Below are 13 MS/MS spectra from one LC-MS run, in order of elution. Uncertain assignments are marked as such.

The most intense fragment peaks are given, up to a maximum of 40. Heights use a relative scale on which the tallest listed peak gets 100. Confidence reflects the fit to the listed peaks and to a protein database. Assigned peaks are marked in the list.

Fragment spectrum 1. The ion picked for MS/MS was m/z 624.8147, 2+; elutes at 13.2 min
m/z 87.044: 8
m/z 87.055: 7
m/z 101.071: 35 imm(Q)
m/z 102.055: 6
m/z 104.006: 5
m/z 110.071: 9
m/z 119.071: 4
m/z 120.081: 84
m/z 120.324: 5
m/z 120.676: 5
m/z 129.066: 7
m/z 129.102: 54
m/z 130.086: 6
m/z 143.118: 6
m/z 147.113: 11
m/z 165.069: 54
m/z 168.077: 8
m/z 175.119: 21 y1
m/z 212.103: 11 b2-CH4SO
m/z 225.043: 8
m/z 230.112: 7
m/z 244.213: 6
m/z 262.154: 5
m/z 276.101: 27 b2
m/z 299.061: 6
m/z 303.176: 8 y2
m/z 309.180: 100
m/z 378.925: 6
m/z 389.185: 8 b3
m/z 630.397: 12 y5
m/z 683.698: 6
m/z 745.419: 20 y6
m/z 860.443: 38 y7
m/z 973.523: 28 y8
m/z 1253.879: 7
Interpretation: M[+15.9949]QIDDTLLQR [99%]
Modified residues: oxidation on M1; Formula: C51H89N15O19S; Protein match: Aspartyl/glutamyl-tRNA(Asn/Gln) amidotransferase subunit C (gatC, A0ABD6HJF7)

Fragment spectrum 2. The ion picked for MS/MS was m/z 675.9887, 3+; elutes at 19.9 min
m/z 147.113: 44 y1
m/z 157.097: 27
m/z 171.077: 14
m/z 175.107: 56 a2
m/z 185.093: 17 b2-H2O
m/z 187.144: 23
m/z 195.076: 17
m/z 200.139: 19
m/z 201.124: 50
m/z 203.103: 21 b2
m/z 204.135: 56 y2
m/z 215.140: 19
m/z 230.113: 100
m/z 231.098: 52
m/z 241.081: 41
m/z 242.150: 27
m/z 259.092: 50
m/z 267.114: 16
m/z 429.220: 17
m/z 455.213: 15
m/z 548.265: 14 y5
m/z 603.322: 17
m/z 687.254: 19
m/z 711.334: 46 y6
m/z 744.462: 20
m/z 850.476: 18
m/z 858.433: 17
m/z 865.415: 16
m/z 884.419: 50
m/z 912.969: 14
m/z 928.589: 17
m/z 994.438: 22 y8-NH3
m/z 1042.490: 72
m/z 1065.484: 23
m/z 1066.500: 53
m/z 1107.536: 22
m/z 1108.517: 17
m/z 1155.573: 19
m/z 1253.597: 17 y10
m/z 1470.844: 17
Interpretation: TTTQNNIIEHYYTENGK [90%]
Modified residues: none; Formula: C87H132N24O32

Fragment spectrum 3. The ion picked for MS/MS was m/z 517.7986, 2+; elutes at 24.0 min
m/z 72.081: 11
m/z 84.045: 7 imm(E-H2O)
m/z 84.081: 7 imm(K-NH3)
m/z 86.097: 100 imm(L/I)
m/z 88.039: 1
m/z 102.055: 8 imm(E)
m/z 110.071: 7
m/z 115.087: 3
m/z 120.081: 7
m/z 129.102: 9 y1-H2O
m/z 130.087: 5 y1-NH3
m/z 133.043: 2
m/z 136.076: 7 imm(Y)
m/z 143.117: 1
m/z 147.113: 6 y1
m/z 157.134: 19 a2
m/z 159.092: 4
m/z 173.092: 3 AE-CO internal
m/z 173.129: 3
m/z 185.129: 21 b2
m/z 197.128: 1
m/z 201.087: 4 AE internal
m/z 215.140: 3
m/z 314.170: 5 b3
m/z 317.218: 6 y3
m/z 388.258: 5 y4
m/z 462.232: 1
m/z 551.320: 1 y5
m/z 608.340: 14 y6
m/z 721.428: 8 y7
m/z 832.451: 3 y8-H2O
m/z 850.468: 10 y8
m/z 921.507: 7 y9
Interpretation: IAELGYAGLK [99%]
Modified residues: none; Formula: C48H79N11O14; Protein match: tRNA pseudouridine synthase D (truD, P55985)

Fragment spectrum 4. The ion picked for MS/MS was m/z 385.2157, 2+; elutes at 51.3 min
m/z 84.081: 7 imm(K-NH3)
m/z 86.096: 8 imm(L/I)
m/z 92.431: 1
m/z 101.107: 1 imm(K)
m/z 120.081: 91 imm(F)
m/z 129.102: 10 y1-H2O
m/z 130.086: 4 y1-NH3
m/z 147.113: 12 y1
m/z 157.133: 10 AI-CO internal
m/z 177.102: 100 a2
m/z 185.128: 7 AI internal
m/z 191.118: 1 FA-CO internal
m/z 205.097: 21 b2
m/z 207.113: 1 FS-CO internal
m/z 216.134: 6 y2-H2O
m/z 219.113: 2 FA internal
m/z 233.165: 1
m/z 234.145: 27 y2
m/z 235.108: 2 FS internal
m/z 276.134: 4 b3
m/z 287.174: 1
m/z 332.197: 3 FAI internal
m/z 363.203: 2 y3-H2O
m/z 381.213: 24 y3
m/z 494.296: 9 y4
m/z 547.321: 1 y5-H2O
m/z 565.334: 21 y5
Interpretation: GFAIFSK [99%]
Modified residues: none; Formula: C38H56N8O9

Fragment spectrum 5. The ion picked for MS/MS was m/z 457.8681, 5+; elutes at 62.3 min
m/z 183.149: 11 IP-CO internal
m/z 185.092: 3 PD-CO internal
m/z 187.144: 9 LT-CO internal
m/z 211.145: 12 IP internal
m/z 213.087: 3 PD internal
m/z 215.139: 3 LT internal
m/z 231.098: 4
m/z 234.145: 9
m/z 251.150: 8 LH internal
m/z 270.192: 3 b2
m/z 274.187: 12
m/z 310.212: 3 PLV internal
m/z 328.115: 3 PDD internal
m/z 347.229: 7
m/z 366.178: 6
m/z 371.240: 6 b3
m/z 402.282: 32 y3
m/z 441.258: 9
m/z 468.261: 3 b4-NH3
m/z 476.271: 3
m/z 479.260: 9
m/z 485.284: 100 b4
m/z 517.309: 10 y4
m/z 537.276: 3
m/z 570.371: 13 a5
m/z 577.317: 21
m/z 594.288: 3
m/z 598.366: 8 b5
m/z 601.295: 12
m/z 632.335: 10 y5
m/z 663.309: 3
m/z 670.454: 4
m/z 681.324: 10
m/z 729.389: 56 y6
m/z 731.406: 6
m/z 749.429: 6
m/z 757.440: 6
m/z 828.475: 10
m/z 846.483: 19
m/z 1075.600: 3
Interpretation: RLTNIPLVLHGASAIPDDVRK [90%]
Modified residues: none; Formula: C101H173N31O29; Protein match: Fructose-bisphosphate aldolase (fba, Q9ZMQ6)

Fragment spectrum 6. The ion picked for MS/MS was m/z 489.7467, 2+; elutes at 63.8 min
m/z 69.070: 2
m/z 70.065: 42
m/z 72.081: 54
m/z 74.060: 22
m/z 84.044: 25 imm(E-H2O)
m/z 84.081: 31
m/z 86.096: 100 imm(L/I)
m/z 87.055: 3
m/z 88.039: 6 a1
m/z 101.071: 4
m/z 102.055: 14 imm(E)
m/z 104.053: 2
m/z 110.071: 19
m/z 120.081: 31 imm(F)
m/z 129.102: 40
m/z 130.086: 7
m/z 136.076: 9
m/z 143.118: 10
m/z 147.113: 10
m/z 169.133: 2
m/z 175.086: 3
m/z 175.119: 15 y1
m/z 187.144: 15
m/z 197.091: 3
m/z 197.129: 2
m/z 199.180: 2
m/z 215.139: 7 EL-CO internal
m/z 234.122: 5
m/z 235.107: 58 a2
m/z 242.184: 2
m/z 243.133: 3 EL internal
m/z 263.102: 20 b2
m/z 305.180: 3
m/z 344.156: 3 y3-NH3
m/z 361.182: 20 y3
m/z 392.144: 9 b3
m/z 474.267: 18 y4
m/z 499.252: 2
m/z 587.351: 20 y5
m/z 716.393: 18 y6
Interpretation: DFELIGER [80%]

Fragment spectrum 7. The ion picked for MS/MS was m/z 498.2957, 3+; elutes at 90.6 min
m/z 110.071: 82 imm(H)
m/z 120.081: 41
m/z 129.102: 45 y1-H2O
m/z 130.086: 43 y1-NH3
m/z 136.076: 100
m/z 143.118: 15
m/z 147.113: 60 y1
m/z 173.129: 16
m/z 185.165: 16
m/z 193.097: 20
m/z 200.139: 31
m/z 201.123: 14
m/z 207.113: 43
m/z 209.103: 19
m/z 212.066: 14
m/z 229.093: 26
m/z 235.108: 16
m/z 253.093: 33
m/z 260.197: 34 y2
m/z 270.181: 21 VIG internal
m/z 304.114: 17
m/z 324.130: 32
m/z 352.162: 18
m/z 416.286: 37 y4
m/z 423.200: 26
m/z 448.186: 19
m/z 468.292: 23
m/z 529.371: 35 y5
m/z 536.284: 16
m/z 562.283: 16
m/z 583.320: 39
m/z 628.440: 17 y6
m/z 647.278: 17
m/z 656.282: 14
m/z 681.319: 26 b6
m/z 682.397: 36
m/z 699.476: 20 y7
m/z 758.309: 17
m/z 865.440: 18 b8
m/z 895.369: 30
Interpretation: ILDHDSIAVIGVIK [99%]
Modified residues: none; Formula: C68H117N17O20; Protein match: Large ribosomal subunit protein bL25 (rplY, P56078)

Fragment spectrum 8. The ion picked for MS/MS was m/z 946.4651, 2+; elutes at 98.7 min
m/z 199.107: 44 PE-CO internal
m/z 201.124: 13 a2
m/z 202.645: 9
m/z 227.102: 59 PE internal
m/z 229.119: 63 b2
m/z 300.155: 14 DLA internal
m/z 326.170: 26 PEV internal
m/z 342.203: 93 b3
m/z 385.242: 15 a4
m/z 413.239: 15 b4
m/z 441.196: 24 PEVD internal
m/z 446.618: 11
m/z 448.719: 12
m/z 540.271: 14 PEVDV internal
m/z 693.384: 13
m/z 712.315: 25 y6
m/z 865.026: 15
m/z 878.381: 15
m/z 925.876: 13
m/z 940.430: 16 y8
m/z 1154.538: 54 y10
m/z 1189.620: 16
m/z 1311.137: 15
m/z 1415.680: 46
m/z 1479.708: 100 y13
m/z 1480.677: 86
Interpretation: LDLAPEVDVEVTSM[+15.9949]ETK [90%]
Modified residues: oxidation on M14; Formula: C80H134N18O32S; Protein match: Small ribosomal subunit protein uS10 (rpsJ, P66328)

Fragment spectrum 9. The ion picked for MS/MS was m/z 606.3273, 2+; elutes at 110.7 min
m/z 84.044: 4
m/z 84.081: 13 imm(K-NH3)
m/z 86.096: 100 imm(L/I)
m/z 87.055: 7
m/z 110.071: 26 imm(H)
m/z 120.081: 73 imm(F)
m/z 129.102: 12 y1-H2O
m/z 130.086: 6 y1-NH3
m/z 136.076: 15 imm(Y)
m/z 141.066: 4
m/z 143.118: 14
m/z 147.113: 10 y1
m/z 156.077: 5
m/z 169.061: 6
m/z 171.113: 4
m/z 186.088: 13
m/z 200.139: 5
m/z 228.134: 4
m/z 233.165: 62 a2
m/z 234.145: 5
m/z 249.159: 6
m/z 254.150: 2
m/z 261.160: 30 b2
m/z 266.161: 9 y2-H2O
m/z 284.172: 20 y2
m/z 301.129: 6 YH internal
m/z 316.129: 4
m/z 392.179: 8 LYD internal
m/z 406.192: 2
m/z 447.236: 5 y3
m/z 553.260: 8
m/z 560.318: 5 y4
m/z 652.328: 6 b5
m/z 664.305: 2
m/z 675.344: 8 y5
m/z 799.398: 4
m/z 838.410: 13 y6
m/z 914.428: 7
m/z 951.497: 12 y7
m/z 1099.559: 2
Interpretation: LFLYDLYHK [99%]
Modified residues: none; Formula: C61H86N12O14; Protein match: Ribonucleoside-diphosphate reductase subunit alpha (nrdA, P55982)
Likely also present: ANLDFVFGDSK [z=2] - b2 186.088, y2 234.145, y4 406.192, y5 553.260, y7 799.398, y8 914.428

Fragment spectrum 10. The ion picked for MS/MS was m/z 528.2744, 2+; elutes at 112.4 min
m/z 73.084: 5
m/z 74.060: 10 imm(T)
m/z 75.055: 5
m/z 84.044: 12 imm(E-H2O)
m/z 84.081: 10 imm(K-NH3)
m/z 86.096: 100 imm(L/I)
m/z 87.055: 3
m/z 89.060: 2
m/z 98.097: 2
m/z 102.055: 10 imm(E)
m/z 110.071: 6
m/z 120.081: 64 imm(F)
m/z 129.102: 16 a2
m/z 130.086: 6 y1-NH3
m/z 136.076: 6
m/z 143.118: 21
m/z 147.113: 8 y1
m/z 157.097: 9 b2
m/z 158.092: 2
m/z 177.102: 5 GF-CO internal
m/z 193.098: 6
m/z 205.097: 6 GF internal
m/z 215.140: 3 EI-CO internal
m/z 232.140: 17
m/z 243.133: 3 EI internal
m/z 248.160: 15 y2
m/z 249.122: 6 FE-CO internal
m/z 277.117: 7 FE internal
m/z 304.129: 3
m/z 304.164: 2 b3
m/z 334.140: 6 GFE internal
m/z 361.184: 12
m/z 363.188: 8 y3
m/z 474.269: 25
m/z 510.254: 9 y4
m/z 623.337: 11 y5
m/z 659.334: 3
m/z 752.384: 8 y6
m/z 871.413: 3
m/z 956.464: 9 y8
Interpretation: VGFEIFDTK [99%]
Modified residues: none; Formula: C50H74N10O15

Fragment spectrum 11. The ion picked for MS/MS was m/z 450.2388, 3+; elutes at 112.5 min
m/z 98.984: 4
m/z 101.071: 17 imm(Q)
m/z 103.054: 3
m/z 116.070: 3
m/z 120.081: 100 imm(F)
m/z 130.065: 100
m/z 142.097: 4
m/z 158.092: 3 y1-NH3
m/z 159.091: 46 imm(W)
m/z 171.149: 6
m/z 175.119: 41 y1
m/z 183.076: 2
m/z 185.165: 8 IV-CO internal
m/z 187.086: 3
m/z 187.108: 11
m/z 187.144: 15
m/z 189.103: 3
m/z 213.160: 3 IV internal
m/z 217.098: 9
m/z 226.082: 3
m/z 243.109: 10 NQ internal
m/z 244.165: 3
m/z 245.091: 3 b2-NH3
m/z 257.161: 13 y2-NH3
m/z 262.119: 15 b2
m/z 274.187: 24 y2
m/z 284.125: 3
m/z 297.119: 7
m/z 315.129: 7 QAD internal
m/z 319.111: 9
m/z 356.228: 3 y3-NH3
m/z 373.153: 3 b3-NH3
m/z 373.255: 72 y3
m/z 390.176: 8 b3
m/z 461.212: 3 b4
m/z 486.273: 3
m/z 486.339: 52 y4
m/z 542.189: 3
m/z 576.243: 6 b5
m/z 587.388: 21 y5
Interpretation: FNQADWTIVVR [99%]
Modified residues: none; Formula: C62H93N17O17

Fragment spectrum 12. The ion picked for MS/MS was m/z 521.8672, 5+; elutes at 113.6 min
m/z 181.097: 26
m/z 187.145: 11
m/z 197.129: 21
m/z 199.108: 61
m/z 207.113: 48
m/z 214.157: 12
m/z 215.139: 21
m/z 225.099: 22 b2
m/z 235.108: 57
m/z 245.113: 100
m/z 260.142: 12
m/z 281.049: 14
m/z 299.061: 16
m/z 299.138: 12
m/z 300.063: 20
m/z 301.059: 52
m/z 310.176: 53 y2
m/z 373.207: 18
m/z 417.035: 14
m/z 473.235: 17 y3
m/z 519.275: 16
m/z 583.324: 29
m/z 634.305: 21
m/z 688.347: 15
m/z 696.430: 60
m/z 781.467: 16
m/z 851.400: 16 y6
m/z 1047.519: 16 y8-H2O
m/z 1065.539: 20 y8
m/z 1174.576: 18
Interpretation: SHNQHSIEIGVQIPTIYNTYYK [60%]

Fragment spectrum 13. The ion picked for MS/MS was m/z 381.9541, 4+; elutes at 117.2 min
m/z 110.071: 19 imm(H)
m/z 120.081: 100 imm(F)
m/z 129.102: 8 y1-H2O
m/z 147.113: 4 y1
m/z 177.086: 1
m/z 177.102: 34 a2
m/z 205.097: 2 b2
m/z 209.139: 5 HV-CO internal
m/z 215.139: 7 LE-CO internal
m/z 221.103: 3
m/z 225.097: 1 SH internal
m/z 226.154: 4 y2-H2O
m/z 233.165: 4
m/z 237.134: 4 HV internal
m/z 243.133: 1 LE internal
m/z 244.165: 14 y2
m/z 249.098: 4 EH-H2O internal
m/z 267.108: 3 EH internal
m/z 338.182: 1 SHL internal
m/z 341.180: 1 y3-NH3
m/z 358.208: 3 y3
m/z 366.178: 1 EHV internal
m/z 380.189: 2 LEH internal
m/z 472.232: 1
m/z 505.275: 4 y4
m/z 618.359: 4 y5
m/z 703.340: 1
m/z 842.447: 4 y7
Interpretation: GFLEHVSHLFNPK [99%]
Modified residues: none; Formula: C72H105N19O18; Protein match: Membrane protein insertase YidC (yidC, A0AAW8XHL2)

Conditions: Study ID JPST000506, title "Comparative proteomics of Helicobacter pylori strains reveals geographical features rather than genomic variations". Sample conditions: organism: Helicobacter pylori. Cleavage enzyme: trypsin.